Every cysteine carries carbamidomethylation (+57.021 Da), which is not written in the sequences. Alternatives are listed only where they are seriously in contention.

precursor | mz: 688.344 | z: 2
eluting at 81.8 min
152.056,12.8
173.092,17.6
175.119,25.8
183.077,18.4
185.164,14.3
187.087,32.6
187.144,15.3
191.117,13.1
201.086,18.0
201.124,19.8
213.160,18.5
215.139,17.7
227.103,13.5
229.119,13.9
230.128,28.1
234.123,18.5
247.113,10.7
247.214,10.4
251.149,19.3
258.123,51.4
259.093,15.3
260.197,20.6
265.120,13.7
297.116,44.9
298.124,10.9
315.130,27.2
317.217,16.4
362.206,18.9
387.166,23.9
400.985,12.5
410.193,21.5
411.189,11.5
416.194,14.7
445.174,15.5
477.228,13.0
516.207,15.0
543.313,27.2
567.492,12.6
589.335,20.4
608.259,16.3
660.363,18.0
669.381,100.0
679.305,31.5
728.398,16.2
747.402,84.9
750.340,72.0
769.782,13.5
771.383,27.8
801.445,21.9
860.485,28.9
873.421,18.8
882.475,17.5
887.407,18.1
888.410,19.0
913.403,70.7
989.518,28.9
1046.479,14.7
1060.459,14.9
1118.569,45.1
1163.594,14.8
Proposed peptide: AWEEISASQNLK
Confidence in the match: confident, 99%
Calculated mass: 1374.6779 Da | Share of listed intensity explained: 26% | Backbone bonds with an ion: 7 of 11 | Protein match: VWFA domain-containing protein (aq_345, O66676) | Residues: 335-346 | Measured neutral mass: 1374.673 Da | Order not fixed by the main ion series: A1-W2, S8-N10, L11-K12
Peak labels: a2 230.13, b2 258.12, y2 260.20, b3 387.17, int WEE 445.17, b4 516.21, y5 589.34, y6 660.36, y7 747.40, y8 860.49, y9 989.52, y10 1118.57

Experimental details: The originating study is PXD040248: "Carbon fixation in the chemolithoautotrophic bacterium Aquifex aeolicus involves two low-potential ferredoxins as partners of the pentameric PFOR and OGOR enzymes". The biological material was derived from Aquifex aeolicus. The sample: strain: VF5; material: cells; medium: SME mineral medium with thiosulfate under H2/CO2; time: late exponential phase; extract: total protein extract (5% SDS), S-Trap digestion. The protease here was trypsin. The mass spectrometer used was Q Exactive, with HCD as the fragmentation method.